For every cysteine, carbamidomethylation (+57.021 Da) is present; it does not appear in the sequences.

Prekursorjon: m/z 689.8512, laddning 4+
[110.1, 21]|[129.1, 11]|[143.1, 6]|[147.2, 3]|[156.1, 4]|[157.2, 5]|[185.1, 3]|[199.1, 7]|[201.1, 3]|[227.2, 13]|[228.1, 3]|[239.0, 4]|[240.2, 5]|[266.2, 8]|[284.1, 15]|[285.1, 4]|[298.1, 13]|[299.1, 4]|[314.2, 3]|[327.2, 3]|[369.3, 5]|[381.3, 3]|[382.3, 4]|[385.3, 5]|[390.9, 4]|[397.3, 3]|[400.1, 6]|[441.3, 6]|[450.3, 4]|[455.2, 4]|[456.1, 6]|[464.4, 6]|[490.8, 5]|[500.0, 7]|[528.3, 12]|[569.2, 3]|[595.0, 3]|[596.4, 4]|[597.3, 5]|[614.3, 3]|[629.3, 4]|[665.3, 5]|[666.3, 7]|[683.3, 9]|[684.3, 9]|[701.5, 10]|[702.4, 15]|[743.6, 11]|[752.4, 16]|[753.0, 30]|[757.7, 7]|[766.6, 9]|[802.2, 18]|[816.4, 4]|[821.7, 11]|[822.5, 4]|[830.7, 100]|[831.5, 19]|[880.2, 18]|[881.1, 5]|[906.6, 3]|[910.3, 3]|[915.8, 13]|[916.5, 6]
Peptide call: QKEEVSPEAVGVTSQRPVFCPFHK, 99%
Molecular formula: C122H190N34O37S | Calculated mass: 2755.3752 Da | Error: +0.2 ppm | Bond coverage: 10 of 23 | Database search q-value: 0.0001 | Observed mass: 2755.376 Da
Assignments:
[110.1, 21] = imm. H|[129.1, 11] = y1-H2O or b2++|[143.1, 6] = none|[147.2, 3] = y1|[156.1, 4] = none|[157.2, 5] = none|[185.1, 3] = none|[199.1, 7] = none|[201.1, 3] = none|[227.2, 13] = none|[228.1, 3] = none|[239.0, 4] = none|[240.2, 5] = b2-NH3|[266.2, 8] = none|[284.1, 15] = y2|[285.1, 4] = none|[298.1, 13] = none|[299.1, 4] = none|[314.2, 3] = none|[327.2, 3] = none|[369.3, 5] = none|[381.3, 3] = none|[382.3, 4] = none|[385.3, 5] = none|[390.9, 4] = none|[397.3, 3] = none|[400.1, 6] = none|[441.3, 6] = none|[450.3, 4] = none|[455.2, 4] = none|[456.1, 6] = none|[464.4, 6] = none|[490.8, 5] = none|[500.0, 7] = none|[528.3, 12] = y4|[569.2, 3] = none|[595.0, 3] = none|[596.4, 4] = none|[597.3, 5] = b5-NH3|[614.3, 3] = b5|[629.3, 4] = none|[665.3, 5] = none|[666.3, 7] = none|[683.3, 9] = b6-H2O|[684.3, 9] = b6-NH3|[701.5, 10] = b6|[702.4, 15] = none|[743.6, 11] = none|[752.4, 16] = y12++|[753.0, 30] = none|[757.7, 7] = none|[766.6, 9] = none|[802.2, 18] = y13++|[816.4, 4] = none|[821.7, 11] = none|[822.5, 4] = none|[830.7, 100] = y14++|[831.5, 19] = none|[880.2, 18] = y15++|[881.1, 5] = none|[906.6, 3] = none|[910.3, 3] = none|[915.8, 13] = y16++|[916.5, 6] = none

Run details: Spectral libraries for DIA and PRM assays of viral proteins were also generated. The sample was digested using trypsin. The measurements were made on Orbitrap Fusion Lumos. Expect fragment mass errors of up to 0.5 m/z.